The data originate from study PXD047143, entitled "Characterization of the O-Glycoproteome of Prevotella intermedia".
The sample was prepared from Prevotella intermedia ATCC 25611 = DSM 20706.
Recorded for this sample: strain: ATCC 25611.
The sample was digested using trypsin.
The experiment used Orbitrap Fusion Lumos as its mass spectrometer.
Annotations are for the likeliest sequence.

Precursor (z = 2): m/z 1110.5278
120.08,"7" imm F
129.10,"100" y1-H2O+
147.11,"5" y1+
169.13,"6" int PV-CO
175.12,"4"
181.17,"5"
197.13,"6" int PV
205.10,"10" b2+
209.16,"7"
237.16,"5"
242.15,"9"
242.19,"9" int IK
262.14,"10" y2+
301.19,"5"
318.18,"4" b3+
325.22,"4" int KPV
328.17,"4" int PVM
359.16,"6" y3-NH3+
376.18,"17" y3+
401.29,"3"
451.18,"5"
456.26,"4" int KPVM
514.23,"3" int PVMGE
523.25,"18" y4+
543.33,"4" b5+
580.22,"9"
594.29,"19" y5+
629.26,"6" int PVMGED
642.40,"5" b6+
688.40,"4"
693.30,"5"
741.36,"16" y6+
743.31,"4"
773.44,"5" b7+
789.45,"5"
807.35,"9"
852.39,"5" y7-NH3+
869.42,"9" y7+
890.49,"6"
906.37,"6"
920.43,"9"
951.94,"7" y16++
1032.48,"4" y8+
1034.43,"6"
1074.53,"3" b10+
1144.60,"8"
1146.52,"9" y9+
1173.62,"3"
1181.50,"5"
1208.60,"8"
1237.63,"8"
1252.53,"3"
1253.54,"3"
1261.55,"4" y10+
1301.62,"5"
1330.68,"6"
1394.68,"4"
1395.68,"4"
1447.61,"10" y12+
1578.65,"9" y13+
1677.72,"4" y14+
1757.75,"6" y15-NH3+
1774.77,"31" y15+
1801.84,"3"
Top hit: FGIKPVMGEDNYQFAFNDK
Match confidence: very high
Modifications: none; Chemical formula: C102H146N24O30S; Theoretical neutral mass: 2219.0357 Da; Error: +2.4 ppm; Share of listed intensity explained: 69%; Order not fixed by the main ion series: F1-G2, G8-E9
Likely also present: LQLGGNDQWGNM[+15.9949]TTGTELIR, charge 2, m/z 1110.54; its peaks: 175.12 -> y1+, 242.15 -> b2+, 401.29 -> y3+, 688.40 -> y6+, 789.45 -> y7+, 890.49 -> y8+, 1208.60 -> y11+, 1394.68 -> y12+